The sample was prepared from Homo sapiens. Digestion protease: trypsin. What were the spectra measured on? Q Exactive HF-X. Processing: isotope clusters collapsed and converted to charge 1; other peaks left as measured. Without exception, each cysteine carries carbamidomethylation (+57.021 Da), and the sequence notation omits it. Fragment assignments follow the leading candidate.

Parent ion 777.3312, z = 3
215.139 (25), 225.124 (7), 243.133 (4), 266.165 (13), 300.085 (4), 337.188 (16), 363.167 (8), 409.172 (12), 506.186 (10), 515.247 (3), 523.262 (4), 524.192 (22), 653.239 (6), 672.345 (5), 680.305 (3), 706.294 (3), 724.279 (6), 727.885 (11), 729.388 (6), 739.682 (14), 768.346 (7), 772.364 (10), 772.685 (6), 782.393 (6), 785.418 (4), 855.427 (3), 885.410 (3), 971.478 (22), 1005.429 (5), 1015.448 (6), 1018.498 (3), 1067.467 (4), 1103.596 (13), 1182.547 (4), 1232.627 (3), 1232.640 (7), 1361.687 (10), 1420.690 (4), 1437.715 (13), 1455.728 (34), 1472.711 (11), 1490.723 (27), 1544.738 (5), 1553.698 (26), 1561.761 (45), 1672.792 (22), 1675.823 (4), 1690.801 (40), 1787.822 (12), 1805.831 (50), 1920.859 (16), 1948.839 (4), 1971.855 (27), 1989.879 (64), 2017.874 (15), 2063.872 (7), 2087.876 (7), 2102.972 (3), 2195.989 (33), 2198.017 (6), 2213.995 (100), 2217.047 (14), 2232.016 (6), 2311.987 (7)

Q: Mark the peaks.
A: 1989.88: y17-98, 1805.83: y15, 1561.76: y13, 1690.80: y14, 1490.72: y12, 215.14: a2, 971.48: y8, 1672.79: y14-18, 1920.86: y16, 266.17: y2, 1103.60: y9, 1787.82: y15-18, 1472.71: y12-18, 1361.69: y11, 1232.64: y10, 225.12: b2-18, 1544.74: y13-17, 672.35: y11-18^2, 785.42: y6, 243.13: b2, 2102.97: y18-98

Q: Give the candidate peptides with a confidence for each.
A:
  EIS(ph)DDEAEEEK(+4)GEK(+4)EEEDK(+4) [99%]

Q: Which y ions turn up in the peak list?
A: y2, y6, y8, y9, y10, y11, y12, y13, y14, y15 and y16.

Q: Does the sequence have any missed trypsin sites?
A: Missed sites: 0.

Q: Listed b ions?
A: b2.

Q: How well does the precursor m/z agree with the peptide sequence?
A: We calculate m/z 777.3326, so the error is -1.8 ppm.